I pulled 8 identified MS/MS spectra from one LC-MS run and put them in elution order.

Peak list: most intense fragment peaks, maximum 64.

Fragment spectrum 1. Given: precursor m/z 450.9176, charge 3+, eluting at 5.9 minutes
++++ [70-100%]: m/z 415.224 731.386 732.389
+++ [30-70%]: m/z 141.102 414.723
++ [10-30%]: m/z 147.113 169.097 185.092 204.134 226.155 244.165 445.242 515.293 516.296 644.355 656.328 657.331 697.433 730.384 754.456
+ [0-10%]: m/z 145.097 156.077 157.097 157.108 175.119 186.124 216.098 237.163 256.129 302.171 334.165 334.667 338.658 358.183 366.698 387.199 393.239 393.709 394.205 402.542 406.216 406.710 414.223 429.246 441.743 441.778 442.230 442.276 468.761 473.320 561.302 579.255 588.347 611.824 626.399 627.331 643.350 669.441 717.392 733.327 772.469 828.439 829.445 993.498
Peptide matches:
1) KTKEFEDAVRK (prob. 0.90)
Modified residues: none
Chemical formula: C59H99N17O19
Monoisotopic mass: 1349.7303 Da
Error: +0.5 ppm
Observed mass: 1349.731 Da
Ions assigned:
m/z 147.113: y1
m/z 445.242: parent-NH3(3+)
m/z 588.347: y5
m/z 611.824: y10(2+)
m/z 473.320: y4
m/z 993.498: y8
m/z 717.392: y6
m/z 561.302: y9(2+)
m/z 237.163: y4(2+)

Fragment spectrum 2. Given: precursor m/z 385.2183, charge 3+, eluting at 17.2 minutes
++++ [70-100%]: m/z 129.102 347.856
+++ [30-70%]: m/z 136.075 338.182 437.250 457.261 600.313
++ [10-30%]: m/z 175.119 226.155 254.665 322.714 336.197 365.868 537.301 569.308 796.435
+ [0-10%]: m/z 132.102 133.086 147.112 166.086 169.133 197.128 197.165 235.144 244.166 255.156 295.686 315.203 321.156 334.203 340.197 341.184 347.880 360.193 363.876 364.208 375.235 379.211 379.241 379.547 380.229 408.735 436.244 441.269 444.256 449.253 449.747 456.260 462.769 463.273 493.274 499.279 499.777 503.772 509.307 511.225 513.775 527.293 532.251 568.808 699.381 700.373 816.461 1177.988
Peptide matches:
1) QTKPVYVYR (prob. 0.99)
Modified residues: none
Chemical formula: C54H84N14O14
Monoisotopic mass: 1152.6291 Da
Error: +3.4 ppm
Observed mass: 1152.633 Da
Ions assigned:
m/z 136.075: imm(Y)
m/z 437.250: y3
m/z 338.182: y2
m/z 600.313: y4
m/z 175.119: y1
m/z 796.435: y6
m/z 537.301: b5-NH3
m/z 379.547: parent-H2O(3+) isotope
m/z 379.211: parent-H2O(3+)
m/z 321.156: y2-NH3
m/z 816.461: b7
m/z 408.735: b7(2+)
m/z 699.381: y5
m/z 463.273: y7(2+) isotope
m/z 462.769: y7(2+)
m/z 360.193: internal-PVY
m/z 340.197: b3-H2O
m/z 341.184: b3-NH3

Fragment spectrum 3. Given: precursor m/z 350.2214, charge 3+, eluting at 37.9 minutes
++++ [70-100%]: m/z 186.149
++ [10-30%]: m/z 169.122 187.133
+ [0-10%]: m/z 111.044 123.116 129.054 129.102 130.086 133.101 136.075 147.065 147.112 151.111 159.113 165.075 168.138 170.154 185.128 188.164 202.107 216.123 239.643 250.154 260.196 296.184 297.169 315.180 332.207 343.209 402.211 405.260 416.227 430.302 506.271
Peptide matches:
1) SVRYIAVLK (prob. 0.90)
Modified residues: none
Chemical formula: C49H85N13O12
Monoisotopic mass: 1047.6441 Da
Error: -1.6 ppm
Observed mass: 1047.642 Da
Ions assigned:
m/z 159.113: a2
m/z 147.112: y1
m/z 260.196: y2
m/z 129.102: y1-H2O
m/z 430.302: y4
m/z 343.209: b3
m/z 506.271: b4
m/z 130.086: y1-NH3
m/z 136.075: imm(Y)

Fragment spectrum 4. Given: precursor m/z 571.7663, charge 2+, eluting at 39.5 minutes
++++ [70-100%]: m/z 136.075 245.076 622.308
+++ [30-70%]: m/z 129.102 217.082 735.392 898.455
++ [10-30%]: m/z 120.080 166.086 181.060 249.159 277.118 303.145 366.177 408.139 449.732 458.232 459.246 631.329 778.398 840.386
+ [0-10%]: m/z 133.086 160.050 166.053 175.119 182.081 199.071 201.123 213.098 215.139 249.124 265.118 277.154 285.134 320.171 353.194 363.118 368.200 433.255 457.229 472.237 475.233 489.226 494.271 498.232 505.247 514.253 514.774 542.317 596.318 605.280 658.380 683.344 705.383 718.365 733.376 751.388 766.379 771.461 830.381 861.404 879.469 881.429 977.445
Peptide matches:
1) DEYIYRHF (prob. 0.99)
Modified residues: none
Chemical formula: C54H71N13O15
Monoisotopic mass: 1141.5193 Da
Error: -1.1 ppm
Observed mass: 1141.518 Da
Ions assigned:
m/z 136.075: imm(Y)
m/z 622.308: y4
m/z 245.076: b2
m/z 735.392: y5
m/z 217.082: a2
m/z 898.455: y6
m/z 408.139: b3
m/z 120.080: imm(F)
m/z 449.732: y6(2+)
m/z 303.145: y2
m/z 249.159: internal-YI-CO
m/z 459.246: y3
m/z 840.386: b6
m/z 166.086: y1
m/z 505.247: y7-H2O(2+)
m/z 368.200: y5(2+)
m/z 596.318: internal-YIYR
m/z 977.445: b7
m/z 514.253: y7(2+)
m/z 285.134: y2-H2O
m/z 320.171: internal-YR
m/z 457.229: internal-YRH
m/z 605.280: y4-NH3
m/z 433.255: internal-IYR
m/z 277.154: internal-YI
m/z 718.365: y5-NH3
m/z 489.226: b7(2+)
m/z 881.429: y6-NH3

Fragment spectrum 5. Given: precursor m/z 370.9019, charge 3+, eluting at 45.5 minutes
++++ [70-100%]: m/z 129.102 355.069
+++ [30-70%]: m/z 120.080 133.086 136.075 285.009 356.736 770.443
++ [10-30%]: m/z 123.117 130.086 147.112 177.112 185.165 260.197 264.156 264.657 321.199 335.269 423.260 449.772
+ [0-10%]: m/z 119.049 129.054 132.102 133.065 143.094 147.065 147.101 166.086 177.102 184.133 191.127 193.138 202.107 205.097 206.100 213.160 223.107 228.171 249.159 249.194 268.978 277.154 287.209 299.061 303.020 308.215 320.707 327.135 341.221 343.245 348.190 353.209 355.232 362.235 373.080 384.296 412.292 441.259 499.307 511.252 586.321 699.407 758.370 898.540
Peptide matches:
1) IVKALYYLK (prob. 0.99)
Modified residues: none
Chemical formula: C56H91N11O12
Monoisotopic mass: 1109.6849 Da
Error: -0.9 ppm
Observed mass: 1109.684 Da
Ions assigned:
m/z 129.102: y1-H2O
m/z 136.075: imm(Y)
m/z 770.443: y6
m/z 147.112: y1
m/z 185.165: a2
m/z 449.772: y7(2+)
m/z 423.260: y3
m/z 130.086: y1-NH3
m/z 260.197: y2
m/z 586.321: y4
m/z 699.407: y5
m/z 499.307: y8(2+)
m/z 348.190: internal-ALY
m/z 384.296: a4
m/z 898.540: y7
m/z 511.252: internal-ALYY
m/z 441.259: y7-NH3(2+)
m/z 213.160: b2
m/z 412.292: b4

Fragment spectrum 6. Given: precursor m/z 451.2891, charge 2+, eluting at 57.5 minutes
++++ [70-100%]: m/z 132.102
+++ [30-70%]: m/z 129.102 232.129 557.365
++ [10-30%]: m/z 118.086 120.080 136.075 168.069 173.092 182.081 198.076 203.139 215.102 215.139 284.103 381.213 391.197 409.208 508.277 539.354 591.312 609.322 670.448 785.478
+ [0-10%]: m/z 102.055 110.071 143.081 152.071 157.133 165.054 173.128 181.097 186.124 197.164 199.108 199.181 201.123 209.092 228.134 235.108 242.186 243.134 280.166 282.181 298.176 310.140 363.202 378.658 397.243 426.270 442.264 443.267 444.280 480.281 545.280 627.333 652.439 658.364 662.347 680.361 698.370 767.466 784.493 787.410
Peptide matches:
1) KTLTLINV (prob. 0.95)
Modified residues: none
Chemical formula: C41H76N10O12
Monoisotopic mass: 900.5644 Da
Error: -0.9 ppm
Observed mass: 900.564 Da
Ions assigned:
m/z 557.365: b5
m/z 232.129: y2
m/z 215.102: y2-NH3
m/z 118.086: y1
m/z 670.448: b6
m/z 539.354: b5-H2O
m/z 652.439: b6-H2O
m/z 426.270: b4-H2O
m/z 444.280: b4
m/z 784.493: b7
m/z 767.466: b7-NH3
m/z 442.264: internal-TLIN

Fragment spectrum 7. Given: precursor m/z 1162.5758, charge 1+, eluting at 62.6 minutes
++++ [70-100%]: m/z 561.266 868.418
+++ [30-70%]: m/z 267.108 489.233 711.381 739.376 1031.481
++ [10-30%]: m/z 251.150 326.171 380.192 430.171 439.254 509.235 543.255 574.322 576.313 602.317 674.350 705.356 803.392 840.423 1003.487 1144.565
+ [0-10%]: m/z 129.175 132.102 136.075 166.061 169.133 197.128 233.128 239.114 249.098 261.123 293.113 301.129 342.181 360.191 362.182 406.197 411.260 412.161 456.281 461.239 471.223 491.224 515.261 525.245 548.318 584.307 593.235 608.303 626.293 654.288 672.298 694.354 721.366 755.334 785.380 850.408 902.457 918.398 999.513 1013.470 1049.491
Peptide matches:
1) YPVEIHEYL (prob. 0.99)
Modified residues: none
Chemical formula: C56H79N11O16
Monoisotopic mass: 1161.5706 Da
Error: -1.8 ppm
Observed mass: 1161.569 Da
Ions assigned:
m/z 868.418: b7
m/z 561.266: y4
m/z 739.376: b6
m/z 1031.481: b8
m/z 489.233: b4
m/z 267.108: internal-HE
m/z 711.381: a6
m/z 1144.565: parent-H2O
m/z 602.317: b5
m/z 840.423: a7
m/z 380.192: internal-EIH
m/z 674.350: y5
m/z 574.322: a5
m/z 803.392: y6
m/z 326.171: internal-PVE
m/z 1003.487: a8
m/z 430.171: internal-HEY
m/z 543.255: y4-H2O
m/z 439.254: internal-PVEI
m/z 705.356: internal-PVEIHE
m/z 251.150: internal-IH
m/z 576.313: internal-PVEIH
m/z 509.235: internal-EIHE
m/z 999.513: y8
m/z 850.408: b7-H2O
m/z 412.161: internal-HEY-H2O
m/z 261.123: b2
m/z 1013.470: b8-H2O
m/z 721.366: b6-H2O
m/z 360.191: b3
m/z 902.457: y7
m/z 461.239: a4
m/z 785.380: y6-H2O
m/z 249.098: internal-HE-H2O
m/z 197.128: internal-PV
m/z 233.128: a2
m/z 239.114: internal-HE-CO
m/z 471.223: b4-H2O
m/z 169.133: internal-PV-CO
m/z 406.197: y3-H2O
m/z 584.307: b5-H2O
m/z 136.075: imm(Y)
m/z 362.182: internal-EIH-H2O
m/z 293.113: internal-EY
m/z 132.102: y1

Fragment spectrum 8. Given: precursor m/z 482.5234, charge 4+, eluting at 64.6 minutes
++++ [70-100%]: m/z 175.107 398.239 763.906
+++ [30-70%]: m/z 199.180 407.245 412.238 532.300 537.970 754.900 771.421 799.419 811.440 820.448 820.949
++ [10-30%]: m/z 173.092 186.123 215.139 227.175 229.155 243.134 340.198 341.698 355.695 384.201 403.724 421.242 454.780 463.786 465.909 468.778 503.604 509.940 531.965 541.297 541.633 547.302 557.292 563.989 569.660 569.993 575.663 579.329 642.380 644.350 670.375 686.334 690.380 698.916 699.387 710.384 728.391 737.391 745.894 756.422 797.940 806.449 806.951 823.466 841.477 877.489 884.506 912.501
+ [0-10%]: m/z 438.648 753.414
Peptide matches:
1) EDKKNIILEEGKEILVG (prob. 0.90)
Modified residues: none
Chemical formula: C85H147N21O29
Monoisotopic mass: 1926.0674 Da
Error: -1.5 ppm
Observed mass: 1926.064 Da
Ions assigned:
m/z 175.107: y2
m/z 763.906: b13(2+)
m/z 820.949: b14(2+) isotope
m/z 820.448: b14(2+)
m/z 754.900: b13-H2O(2+)
m/z 412.238: b7-H2O(2+)
m/z 811.440: b14-H2O(2+)
m/z 699.387: b12(2+)
m/z 728.391: b6
m/z 841.477: b7
m/z 823.466: b7-H2O
m/z 547.302: b14(3+)
m/z 710.384: b6-H2O
m/z 355.695: b6-H2O(2+)
m/z 421.242: b7(2+)
m/z 690.380: b12-H2O(2+)
m/z 468.778: b8-H2O(2+)

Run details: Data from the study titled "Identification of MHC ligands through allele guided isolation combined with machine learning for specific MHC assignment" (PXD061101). The sample was sourced from Homo sapiens. The sample: strain: LP-1; material: cell line MHC class I immunopeptides; extract: sequential acetonitrile elution (mix). No enzymatic digestion preceded the measurement of these peptides. Instrument and fragmentation method: Q Exactive, HCD.